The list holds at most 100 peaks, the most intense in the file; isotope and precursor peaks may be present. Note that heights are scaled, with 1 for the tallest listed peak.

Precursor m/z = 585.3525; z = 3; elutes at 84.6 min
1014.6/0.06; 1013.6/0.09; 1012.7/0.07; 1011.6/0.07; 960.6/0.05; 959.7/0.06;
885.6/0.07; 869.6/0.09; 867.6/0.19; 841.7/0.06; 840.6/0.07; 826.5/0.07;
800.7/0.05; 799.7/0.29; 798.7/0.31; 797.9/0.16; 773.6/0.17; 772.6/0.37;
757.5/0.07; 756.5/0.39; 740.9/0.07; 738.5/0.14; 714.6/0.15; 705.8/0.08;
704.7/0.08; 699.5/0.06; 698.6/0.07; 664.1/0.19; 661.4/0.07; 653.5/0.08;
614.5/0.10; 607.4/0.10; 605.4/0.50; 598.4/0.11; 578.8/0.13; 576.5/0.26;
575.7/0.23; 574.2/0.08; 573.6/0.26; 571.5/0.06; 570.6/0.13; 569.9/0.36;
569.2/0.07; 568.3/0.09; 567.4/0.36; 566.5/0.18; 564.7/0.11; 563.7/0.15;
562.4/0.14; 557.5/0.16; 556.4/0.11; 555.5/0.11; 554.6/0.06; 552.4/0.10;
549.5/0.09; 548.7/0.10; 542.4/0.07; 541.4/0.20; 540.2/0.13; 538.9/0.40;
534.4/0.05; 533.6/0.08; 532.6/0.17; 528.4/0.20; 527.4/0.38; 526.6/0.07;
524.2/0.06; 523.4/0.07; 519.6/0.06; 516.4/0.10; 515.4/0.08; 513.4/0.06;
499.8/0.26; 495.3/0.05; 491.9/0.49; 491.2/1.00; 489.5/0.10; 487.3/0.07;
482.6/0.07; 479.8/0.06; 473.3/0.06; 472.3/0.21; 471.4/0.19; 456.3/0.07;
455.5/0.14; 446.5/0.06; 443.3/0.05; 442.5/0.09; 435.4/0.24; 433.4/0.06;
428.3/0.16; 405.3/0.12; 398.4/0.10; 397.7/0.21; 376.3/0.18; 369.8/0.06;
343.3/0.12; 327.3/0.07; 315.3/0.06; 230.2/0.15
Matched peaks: 428.3 (y4); 527.4 (y5 +V); 598.4 (y6 +A); 885.6 (y9 +EGT); 555.5 (b3 +[TMT6plex]-VLL); 869.6 (b6 +SNL); 664.1 (b11^2+); 569.9 (b9-H2O^2+); 605.4 (b10-H2O^2+); 499.8 (y10^2+ or b7^2+); 614.5 (b10^2+ or a4); 738.5 (b5-H2O or y8-H2O); 756.5 (y8 or b5)
Best match: [TMT6plex]-VLLSNLEGTAVT[Dehydrated]AVR (65%); else [TMT6plex]-VLLSNLE[Dehydrated]GTAVTAVR (5%)
Neutral mass: 1753.036 Da

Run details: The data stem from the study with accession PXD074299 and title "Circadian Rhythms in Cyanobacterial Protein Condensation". The sample derives from Synechococcus elongatus PCC 7942 = FACHB-805. Conditions of this sample: strain: PCC 7942; time: dusk; extract: insoluble pellet fraction. Digestion of the proteins employed trypsin. For these measurements the instrument was Orbitrap Fusion Lumos and fragmentation was done by CID. Fragment m/z values are accurate only to about 0.5.